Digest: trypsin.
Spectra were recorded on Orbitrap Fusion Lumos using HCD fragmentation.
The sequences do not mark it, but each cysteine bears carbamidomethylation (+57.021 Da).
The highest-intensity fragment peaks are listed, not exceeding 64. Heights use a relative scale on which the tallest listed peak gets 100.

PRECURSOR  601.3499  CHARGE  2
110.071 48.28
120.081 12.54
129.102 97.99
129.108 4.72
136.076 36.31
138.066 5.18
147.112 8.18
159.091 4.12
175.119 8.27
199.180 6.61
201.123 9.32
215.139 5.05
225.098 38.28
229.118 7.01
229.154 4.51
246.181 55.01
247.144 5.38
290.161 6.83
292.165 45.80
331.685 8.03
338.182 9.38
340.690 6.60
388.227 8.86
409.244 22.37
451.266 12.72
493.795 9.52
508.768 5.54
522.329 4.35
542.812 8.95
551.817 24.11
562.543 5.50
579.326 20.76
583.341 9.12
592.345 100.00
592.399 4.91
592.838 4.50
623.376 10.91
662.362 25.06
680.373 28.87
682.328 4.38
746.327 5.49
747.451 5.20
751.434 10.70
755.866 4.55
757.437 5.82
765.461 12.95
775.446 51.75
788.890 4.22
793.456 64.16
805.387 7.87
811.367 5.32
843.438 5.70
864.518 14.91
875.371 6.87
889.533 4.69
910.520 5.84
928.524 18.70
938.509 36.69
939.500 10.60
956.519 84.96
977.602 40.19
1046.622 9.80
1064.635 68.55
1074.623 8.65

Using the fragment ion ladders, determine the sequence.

Charge 2+ and m/z 601.3499 put the neutral mass of the precursor at 1200.685 Da.

y series (read from the C-terminus; start 19.018, water plus a proton):
y2 246.181: +227.163 = maybe K + V; order not shown
y3 409.244: +163.063 = Y
y4 522.329: +113.085 = L/I
y5 623.376: +101.047 = T
y6 751.434: +128.058 = Q
y7 864.518: +113.084 = L/I
y8 977.602: +113.084 = L/I
y9 1064.635: +87.033 = S
End of the y ladder to MH+: 137.06 = H

b series, read from the N-terminus, starting from a proton (1.007):
b2 225.098: +224.091 = maybe H + S; order not shown
b3 338.182: +113.084 = L/I
b4 451.266: +113.084 = L/I
b5 579.326: +128.060 = Q
b6 680.373: +101.047 = T
b7 793.456: +113.083 = L/I
b8 956.519: +163.063 = Y
From the final b ion to the whole peptide (MH+ minus water): 227.16 = maybe K + V; order not shown

These steps get as far as HSLLQTLY(227.163 Da), leaving the gaps open. Any L could be I.

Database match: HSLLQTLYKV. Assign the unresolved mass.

227.163 = KV (calculated 227.163)
Peptide mass: 1200.687 Da (calculated).

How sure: 99%
Ion assignments: 246.18 [y2], 409.24 [y3], 522.33 [y4], 623.38 [y5], 751.43 [y6], 864.52 [y7], 977.60 [y8], 1064.64 [y9], 225.10 [b2], 338.18 [b3], 451.27 [b4], 579.33 [b5], 680.37 [b6], 340.69 [b6++], 793.46 [b7], 956.52 [b8], 542.81 [b9++], 229.15 [y2-NH3], 1046.62 [y9-H2O], 662.36 [b6-H2O], 331.69 [b6-H2O++], 775.45 [b7-H2O], 388.23 [b7-H2O++], 938.51 [b8-H2O], 939.50 [b8-NH3], 765.46 [a7], 928.52 [a8], 592.35 [prec-H2O++], 592.84 [prec-NH3++], 201.12 [int SL], 215.14 [int TL], 292.17 [int YK], 110.07 [imm(H)], 136.08 [imm(Y)]